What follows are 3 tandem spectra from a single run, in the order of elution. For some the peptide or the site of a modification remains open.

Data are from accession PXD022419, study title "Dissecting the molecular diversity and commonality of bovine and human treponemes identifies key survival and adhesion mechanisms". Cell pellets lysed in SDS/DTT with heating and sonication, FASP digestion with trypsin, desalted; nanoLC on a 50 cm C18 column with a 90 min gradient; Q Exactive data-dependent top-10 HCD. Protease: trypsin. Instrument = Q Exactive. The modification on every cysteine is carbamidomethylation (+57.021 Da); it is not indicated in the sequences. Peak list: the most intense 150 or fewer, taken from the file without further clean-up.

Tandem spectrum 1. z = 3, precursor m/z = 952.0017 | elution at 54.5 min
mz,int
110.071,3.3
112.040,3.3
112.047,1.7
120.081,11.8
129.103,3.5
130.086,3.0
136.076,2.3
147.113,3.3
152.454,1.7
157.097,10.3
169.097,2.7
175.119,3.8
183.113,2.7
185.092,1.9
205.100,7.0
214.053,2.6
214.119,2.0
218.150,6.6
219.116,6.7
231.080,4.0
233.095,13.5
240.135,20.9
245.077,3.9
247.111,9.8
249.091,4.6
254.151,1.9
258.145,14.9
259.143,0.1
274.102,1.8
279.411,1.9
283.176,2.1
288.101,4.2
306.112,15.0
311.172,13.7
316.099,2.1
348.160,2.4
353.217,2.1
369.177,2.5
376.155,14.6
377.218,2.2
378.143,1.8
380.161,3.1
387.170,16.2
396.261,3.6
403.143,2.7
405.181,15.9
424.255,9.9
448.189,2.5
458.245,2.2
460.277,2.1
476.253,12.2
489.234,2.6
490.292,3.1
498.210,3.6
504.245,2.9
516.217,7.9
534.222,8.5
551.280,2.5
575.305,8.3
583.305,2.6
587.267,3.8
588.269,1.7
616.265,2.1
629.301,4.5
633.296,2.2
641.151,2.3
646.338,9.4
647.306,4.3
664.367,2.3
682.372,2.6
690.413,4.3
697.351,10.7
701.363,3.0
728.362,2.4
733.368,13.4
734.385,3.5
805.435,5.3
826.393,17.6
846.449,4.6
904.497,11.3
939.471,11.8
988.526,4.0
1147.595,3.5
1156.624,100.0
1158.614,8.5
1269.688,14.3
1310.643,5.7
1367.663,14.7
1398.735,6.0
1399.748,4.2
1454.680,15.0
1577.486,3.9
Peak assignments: -
Best candidate: no reliable match
Seems to contain ions of: VGTM[Oxidation]VELPAAALSADEIAK (2+, m/z 951.50): 147.113 is y_1, 157.097 is b_2, 218.150 is y_2, 258.145 is b_3, 405.181 is b_4, 460.277 is y_4, 504.245 is b_5, 575.305 is y_5, 646.338 is y_6, 733.368 is y_7, 988.526 is y_10, 1156.624 is y_12

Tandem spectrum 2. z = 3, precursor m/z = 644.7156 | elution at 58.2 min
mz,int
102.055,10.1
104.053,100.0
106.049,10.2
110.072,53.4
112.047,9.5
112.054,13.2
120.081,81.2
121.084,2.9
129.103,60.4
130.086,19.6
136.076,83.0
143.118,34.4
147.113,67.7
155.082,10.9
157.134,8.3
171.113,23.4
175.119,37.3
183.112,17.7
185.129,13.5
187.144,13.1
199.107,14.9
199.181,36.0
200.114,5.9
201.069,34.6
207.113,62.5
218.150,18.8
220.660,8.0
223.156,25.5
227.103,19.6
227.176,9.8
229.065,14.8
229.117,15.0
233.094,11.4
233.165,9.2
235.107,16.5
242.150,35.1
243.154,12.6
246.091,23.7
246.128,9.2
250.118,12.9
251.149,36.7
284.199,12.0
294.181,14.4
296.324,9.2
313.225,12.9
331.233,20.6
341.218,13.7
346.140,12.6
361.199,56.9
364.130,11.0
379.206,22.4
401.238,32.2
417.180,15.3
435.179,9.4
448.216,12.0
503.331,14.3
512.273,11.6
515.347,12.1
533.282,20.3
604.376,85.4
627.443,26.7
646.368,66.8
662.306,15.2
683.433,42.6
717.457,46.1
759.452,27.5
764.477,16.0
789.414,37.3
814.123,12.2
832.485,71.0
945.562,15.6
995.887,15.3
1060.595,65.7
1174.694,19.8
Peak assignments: -
Best candidate: none found

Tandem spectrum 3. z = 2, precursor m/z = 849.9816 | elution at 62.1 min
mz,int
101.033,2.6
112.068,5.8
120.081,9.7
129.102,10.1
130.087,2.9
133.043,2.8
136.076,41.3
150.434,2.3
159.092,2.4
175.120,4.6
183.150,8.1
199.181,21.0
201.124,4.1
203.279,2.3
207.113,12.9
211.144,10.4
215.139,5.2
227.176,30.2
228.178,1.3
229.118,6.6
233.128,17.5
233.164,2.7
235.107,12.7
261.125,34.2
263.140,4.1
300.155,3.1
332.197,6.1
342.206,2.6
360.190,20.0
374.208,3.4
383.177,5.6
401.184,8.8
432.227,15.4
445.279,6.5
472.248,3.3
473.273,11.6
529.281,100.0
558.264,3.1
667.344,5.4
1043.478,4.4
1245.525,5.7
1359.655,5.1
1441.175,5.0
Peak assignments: 432.227 is y_4, 529.281 is y_5 +P, 211.144 is b_2 +IP, 374.208 is b_3 +Y, 473.273 is b_4 +V, 129.102 is y_1-18, 130.087 is y_1-17, 261.125 is y_2-17, 183.150 is a_2, 445.279 is a_4, 199.181 is internal II-28, 215.139 is internal IT, 227.176 is internal II, 263.140 is internal YV, 300.155 is internal GEI, 360.190 is internal PYV, 383.177 is internal PPGM, 136.076 is imm Y, 228.178 is internal II 13C
Best candidate: IPYVITAGEIIPPGMK, 0.65